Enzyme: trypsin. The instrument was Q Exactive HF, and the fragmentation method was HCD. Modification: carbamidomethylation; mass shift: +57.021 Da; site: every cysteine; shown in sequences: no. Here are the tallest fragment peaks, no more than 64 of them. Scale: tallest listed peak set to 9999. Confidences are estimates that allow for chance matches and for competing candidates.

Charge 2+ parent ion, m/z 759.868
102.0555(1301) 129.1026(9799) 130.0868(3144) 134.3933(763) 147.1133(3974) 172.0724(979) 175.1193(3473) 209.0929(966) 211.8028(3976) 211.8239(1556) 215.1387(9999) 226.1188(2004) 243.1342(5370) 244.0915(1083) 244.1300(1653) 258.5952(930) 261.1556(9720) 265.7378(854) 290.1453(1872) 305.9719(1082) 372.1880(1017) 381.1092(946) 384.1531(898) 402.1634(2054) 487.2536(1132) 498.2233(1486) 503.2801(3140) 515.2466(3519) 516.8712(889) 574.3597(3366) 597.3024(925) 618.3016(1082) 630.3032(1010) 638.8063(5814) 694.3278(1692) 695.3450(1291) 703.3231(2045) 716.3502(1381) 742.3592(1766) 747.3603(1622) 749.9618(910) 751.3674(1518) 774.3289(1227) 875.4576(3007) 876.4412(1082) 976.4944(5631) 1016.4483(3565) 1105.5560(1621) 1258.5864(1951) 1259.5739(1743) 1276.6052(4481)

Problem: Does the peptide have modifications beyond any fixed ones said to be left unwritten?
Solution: No modifications to list.

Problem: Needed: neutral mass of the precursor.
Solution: 1517.721 Da, from (m/z − 1.00728) × 2.

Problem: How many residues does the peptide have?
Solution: It has 13 residues.

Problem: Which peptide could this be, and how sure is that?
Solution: LEGNETKEDLENK (99%)

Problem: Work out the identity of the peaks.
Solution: 147.11 -> y1, 261.16 -> y2, 503.28 -> y4, 618.30 -> y5, 747.36 -> y6, 875.46 -> y7, 976.49 -> y8, 1105.56 -> y9, 1276.61 -> y11, 638.81 -> y11(2+), 703.32 -> y12(2+), 243.13 -> b2, 1016.45 -> b9, 1258.59 -> b11, 129.10 -> y1-H2O, 130.09 -> y1-NH3, 244.13 -> y2-NH3, 372.19 -> y3-H2O, 1259.57 -> y11-NH3, 630.30 -> y11-NH3(2+), 694.33 -> y12-H2O(2+), 215.14 -> a2, 751.37 -> precursor-NH3(2+), 172.07 -> internal GN, 244.09 -> internal NE, 402.16 -> internal GNET, 102.06 -> E immonium